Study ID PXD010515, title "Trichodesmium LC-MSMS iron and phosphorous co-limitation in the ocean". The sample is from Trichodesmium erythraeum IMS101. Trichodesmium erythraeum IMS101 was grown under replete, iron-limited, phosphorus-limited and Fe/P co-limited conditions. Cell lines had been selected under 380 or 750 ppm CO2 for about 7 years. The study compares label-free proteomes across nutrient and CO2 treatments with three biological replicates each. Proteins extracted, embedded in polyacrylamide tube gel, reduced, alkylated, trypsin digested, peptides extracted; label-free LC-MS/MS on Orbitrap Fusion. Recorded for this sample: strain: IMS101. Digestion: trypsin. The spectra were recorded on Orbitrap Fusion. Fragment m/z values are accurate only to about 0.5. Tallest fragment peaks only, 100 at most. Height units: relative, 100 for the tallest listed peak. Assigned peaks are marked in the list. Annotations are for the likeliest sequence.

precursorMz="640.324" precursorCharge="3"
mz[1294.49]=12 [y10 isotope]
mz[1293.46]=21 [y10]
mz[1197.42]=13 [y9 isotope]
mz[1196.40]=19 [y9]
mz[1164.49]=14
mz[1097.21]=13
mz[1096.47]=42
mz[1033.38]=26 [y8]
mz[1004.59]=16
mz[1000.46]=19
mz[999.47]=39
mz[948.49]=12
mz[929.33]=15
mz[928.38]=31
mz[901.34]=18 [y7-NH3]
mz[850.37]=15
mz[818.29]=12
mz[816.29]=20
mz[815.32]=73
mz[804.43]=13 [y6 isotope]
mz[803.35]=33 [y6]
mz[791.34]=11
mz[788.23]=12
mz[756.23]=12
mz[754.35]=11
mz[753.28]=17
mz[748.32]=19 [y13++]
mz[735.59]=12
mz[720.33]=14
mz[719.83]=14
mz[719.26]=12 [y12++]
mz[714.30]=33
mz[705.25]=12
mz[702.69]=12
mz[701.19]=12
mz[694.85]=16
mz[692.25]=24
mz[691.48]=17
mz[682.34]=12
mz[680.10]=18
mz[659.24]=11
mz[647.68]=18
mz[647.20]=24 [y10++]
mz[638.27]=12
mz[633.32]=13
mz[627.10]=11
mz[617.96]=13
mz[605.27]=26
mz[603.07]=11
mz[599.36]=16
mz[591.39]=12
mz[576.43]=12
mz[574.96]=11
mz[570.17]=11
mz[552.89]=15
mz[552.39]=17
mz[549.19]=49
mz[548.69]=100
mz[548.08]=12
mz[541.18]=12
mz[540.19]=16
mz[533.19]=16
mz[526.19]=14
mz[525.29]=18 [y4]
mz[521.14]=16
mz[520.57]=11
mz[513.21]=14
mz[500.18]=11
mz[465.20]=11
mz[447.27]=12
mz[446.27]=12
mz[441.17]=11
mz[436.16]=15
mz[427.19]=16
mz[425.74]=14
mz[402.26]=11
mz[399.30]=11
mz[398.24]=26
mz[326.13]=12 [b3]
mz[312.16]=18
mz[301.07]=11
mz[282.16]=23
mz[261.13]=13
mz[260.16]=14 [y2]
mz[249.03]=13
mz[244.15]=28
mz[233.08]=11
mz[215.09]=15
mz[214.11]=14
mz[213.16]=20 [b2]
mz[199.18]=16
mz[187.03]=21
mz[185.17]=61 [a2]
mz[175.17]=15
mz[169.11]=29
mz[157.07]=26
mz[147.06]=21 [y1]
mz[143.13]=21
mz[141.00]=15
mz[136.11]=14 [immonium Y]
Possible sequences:
#1 LVIVGGSPYDDYDHQLK (99%)
Monoisotopic mass: 1917.9472 Da
Residues the ladder does not order: L1-V2, G6-S7, Y12-D13, H14-Q15